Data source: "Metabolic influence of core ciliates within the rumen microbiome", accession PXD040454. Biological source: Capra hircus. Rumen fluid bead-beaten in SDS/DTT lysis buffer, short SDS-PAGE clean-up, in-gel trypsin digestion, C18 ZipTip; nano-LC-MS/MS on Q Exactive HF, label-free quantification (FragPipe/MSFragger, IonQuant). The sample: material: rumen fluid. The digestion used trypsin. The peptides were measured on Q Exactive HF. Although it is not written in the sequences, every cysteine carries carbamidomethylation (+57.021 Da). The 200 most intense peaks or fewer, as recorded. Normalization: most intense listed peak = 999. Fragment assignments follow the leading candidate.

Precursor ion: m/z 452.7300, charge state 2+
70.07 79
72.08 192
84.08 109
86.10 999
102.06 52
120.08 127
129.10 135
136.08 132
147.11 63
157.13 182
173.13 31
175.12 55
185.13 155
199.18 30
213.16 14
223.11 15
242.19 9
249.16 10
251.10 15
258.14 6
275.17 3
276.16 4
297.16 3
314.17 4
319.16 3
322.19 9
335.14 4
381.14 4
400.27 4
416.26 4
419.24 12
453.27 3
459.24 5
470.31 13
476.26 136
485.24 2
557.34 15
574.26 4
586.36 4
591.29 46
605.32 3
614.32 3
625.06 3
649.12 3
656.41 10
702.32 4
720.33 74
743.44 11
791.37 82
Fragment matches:
m/z 175.12: y1 +R
m/z 322.19: y2 +F
m/z 419.24: y3 +P
m/z 476.26: y4 +G
m/z 591.29: y5 +N[Deamidated]
m/z 720.33: y6 +E
m/z 791.37: y7 +A
m/z 185.13: b2 +IA
m/z 314.17: b3 +E
m/z 459.24: y4-17
m/z 574.26: y5-17
m/z 702.32: y6-18
m/z 157.13: a2
m/z 70.07: P immonium
m/z 86.10: L/I immonium
m/z 102.06: E immonium
m/z 120.08: F immonium
Proposed sequence: IAEN[Deamidated]GPFR
How sure: 99%
Modified residues: deamidation on N4
Molecular formula: C40H61N11O13
Precursor error: +0.5 ppm
Matched intensity: 70%
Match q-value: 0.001
Neutral mass: 903.445 Da
Residues the ladder does not order: none